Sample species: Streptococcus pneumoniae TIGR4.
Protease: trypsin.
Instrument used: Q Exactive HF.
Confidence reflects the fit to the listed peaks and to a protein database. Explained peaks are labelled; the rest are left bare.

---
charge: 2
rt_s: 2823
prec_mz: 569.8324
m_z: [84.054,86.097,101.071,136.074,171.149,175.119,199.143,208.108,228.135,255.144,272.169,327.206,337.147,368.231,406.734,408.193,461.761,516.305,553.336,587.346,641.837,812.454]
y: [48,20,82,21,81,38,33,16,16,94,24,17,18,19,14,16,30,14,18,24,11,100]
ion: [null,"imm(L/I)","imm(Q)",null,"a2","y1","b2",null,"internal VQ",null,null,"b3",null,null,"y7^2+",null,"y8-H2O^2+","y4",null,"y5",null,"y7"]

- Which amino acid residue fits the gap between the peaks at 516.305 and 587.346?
  The residue mass of alanine (A) is 71.037, which matches the gap of 71.041.

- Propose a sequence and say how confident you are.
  {"VVQPQAVIER": "99%"}

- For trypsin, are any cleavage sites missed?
  Missed cleavages: none.

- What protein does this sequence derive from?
  Acetolactate synthase (ilvB, A0A0H2UNK5), residues 368 to 377.